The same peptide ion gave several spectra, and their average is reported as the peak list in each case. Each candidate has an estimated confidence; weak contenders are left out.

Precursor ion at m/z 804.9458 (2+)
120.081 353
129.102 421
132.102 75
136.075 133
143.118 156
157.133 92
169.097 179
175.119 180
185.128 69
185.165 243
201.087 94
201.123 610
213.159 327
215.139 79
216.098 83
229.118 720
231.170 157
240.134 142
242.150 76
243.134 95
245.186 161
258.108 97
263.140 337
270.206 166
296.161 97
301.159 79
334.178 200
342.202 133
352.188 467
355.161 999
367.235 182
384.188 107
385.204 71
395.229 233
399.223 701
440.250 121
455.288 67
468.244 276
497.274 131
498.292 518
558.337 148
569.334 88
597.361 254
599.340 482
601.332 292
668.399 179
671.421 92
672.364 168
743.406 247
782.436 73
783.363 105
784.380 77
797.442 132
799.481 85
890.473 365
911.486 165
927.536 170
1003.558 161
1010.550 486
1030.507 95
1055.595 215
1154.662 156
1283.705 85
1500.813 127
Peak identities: 132.102 is y1 +L; 245.186 is y2 +I; 599.340 is y6; 229.118 is b2 +DI; 399.223 is b4 +AV; 498.292 is b5 +V; 597.361 is b6 +V; 668.399 is b7 +A; 797.442 is b8 +E; 911.486 is b9 +N; 1010.550 is b10 +V; 342.202 is y3-H2O; 201.123 is a2; 240.134 is int. PAA; 258.108 is int. AAD; 355.161 is int. PAAD; 468.244 is int. PAADI
Call: DIAVVVAENVPAADIL
Confidence: very strong
Mods: none
Calculated monoisotopic mass: 1607.8770 Da
From protein: Phenylalanine--tRNA ligase beta subunit (pheT, P07395)
Order not fixed by the main ion series: D1-I2, A3-V4, P11-D14

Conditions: In terms of species, the sample is from Escherichia coli. Peptides were fragmented with HCD.